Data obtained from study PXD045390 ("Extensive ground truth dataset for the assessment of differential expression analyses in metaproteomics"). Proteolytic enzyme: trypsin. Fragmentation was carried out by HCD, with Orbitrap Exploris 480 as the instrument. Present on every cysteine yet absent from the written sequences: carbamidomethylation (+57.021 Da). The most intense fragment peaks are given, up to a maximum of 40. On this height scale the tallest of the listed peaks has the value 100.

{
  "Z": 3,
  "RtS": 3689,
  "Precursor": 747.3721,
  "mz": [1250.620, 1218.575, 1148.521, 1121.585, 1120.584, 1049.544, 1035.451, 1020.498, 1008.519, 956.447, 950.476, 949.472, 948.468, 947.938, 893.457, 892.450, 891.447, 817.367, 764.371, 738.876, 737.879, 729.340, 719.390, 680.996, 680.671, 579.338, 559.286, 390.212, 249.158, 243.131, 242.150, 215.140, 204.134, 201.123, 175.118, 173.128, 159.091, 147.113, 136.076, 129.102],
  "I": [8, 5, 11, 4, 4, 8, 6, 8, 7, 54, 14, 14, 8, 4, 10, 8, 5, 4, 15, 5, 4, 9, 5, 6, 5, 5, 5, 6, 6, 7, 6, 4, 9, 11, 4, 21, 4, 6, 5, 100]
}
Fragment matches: 129.102 y(1)-H2O+, 136.076 imm(Y), 147.113 y(1)+, 159.091 imm(W), 173.128 a(2)+, 201.123 b(2)+, 204.134 y(2)+, 242.150 b(5)++, 390.212 y(3)+, 738.876 b(13)++, 764.371 y(6)+, 947.938 y(16)-NH3++, 956.447 y(16)++, 1020.498 y(17)++
Putative peptide: TVKPGESITYERDPNYWGK
Certainty: highly likely, 90%
Modifications: none
Chemical formula: C101H150N26O32
Calculated mass: 2239.0909 Da
Precursor error: +1.6 ppm
Backbone bonds with an ion: 7 of 18
Neutral mass: 2239.094 Da